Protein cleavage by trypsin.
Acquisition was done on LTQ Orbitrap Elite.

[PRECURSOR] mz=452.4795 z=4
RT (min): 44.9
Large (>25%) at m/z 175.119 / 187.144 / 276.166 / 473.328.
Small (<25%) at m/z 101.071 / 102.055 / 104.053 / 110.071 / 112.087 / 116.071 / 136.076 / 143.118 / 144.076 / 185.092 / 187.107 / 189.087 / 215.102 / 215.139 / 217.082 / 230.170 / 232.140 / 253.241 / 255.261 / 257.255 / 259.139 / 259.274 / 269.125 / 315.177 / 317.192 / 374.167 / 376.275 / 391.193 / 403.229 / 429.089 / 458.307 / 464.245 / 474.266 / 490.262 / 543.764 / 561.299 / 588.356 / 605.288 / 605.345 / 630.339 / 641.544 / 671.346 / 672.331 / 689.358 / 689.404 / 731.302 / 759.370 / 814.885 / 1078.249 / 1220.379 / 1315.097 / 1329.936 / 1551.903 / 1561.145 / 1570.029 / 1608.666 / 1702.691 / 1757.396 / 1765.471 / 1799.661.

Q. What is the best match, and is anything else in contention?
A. [TMT6plex]-REDRGEMVDVDTR
Conf.: confident, 99%

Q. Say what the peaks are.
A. 102.055 (imm E), 104.053 (imm M), 112.087 (imm R-NH3), 175.119 (y1), 230.170 (whole tag), 259.139 (y2-NH3), 276.166 (y2), 374.167 (y3-NH3), 391.193 (y3), 490.262 (y4), 543.764 (b7-NH3++), 605.288 (y5), 630.339 (b3)

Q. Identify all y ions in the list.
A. y1, y2, y3, y4 and y5.

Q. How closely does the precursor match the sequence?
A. The mass error is -0.2 ppm, as the calculated m/z is 452.4796.

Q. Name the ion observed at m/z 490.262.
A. Peak m/z 490.262 -> y4: the last 4 residues (VDTR), charge 1+.